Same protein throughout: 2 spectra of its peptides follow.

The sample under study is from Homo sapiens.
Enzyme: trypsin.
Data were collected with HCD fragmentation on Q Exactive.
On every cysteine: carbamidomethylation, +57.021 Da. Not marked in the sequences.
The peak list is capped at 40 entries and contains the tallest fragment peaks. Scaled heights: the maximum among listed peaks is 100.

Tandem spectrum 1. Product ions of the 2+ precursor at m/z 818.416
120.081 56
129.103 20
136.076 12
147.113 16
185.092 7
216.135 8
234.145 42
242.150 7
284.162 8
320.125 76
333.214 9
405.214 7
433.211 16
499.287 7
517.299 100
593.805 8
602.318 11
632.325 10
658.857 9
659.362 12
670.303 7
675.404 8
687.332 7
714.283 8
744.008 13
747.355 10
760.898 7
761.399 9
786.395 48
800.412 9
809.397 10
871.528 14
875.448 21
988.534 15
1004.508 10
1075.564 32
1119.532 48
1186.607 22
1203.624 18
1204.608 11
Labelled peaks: [(147.113, "y(1) +K"), (234.145, "y(2) +S"), (333.214, "y(3) +V"), (517.299, "y(5) +PS"), (632.325, "y(6) +D"), (747.355, "y(7) +D"), (875.448, "y(8) +K"), (988.534, "y(9) +L"), (1075.564, "y(10) +S"), (1203.624, "y(11) +Q"), (602.318, "y(11)^2+"), (658.857, "y(12)^2+ +I"), (760.898, "y(14)^2+ +GF"), (320.125, "b(3) +N(+0.98)GF"), (433.211, "b(4) +I"), (1004.508, "b(9)"), (1119.532, "b(10) +D"), (129.103, "y(1)-H2O"), (216.135, "y(2)-H2O"), (499.287, "y(5)-H2O"), (1186.607, "y(11)-NH3"), (593.805, "y(11)-NH3^2+"), (405.214, "a(4)"), (185.092, "internal PS"), (242.150, "internal IQ"), (284.162, "internal PSV"), (120.081, "imm(F)"), (659.362, "y(12)^2+ isotope"), (761.399, "y(14)^2+ isotope")]
Proposed peptide: N(+0.98)GFIQSLKDDPSVSK, probability 98%

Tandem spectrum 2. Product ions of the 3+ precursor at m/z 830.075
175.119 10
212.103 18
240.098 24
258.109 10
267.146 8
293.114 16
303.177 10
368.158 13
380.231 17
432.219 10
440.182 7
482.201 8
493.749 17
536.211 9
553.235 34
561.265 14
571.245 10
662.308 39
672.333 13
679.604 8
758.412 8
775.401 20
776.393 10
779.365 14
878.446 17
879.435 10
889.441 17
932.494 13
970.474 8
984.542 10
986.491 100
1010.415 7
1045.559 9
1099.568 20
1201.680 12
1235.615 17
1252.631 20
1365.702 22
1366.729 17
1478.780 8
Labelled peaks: [(175.119, "y(1) +R"), (303.177, "y(2) +Q"), (432.219, "y(3) +E"), (561.265, "y(4) +E"), (662.308, "y(5) +T"), (775.401, "y(6) +L"), (889.441, "y(7) +N"), (986.491, "y(8) +P"), (493.749, "y(8)^2+"), (1099.568, "y(9) +L"), (1252.631, "y(10) +H(+15.99)"), (1365.702, "y(11) +L"), (1478.780, "y(12) +I"), (258.109, "b(2) +EQ"), (571.245, "b(5) +QNA"), (1010.415, "b(8) +FYE"), (1235.615, "y(10)-NH3"), (240.098, "b(2)-H2O"), (368.158, "b(3)-H2O"), (482.201, "b(4)-H2O"), (553.235, "b(5)-H2O"), (212.103, "internal PN"), (267.146, "internal LH(+15.99)"), (293.114, "internal YE"), (380.231, "internal ILH(+15.99)"), (440.182, "internal FYE")]
Proposed peptide: EQQNAFYEILH(+15.99)LPNLTEEQR, probability 90%

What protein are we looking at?
Immunoglobulin G-binding protein A (spa, P38507, Staphylococcus aureus).

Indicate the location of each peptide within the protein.
EQQNAFYEILHLPNLTEEQR (277-296), NGFIQSLKDDPSVSK (297-311).

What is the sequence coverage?
35 of 508 residues covered (7%).